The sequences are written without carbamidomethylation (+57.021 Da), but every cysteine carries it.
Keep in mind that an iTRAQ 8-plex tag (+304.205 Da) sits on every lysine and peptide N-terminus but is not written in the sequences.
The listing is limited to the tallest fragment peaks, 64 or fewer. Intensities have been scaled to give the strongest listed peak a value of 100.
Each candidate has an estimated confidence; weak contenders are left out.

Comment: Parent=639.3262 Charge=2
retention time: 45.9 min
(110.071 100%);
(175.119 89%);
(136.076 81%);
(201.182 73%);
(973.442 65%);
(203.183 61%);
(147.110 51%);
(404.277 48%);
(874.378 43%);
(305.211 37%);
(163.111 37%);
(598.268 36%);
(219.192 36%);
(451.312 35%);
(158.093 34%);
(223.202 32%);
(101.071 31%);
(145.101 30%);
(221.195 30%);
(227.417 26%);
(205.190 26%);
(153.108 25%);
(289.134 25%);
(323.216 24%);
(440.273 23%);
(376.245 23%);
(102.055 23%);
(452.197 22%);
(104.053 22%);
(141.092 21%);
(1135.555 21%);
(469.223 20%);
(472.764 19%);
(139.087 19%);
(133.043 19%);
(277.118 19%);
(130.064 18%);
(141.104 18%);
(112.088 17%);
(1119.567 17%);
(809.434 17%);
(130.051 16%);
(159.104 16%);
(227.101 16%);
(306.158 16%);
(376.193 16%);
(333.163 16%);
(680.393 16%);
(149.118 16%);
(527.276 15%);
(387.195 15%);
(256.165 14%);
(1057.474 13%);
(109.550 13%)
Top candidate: VFEEYMR (95%)
Mods: only the fixed ones
Elemental formula: C51[13C]7H88N13[15N]O16S
Theoretical neutral mass: 1276.6429 Da
Precursor mass error: -3.9 ppm
Cleavages seen: 5 of 6
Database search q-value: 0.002
Neutral mass: 1276.638 Da
Residues the ladder does not order: F2-E3
Matched peaks: 175.119 is y1, 306.158 is y2, 469.223 is y3, 598.268 is y4, 874.378 is y6, 404.277 is b1, 680.393 is b3, 809.434 is b4, 158.093 is y1-NH3, 289.134 is y2-NH3, 452.197 is y3-NH3, 102.055 is imm. E, 104.053 is imm. M, 112.088 is imm. R-NH3, 136.076 is imm. Y, 305.211 is cleaved tag

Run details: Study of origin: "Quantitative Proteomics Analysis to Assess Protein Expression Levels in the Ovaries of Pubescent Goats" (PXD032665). Derived from Capra hircus. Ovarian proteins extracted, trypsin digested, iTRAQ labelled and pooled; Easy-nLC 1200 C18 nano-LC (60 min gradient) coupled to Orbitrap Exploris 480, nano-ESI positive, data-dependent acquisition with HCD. The sample: strain: Anhui white goat; material: ovary; itraq mix: prepubertal and pubertal ovaries. enzyme=trypsin.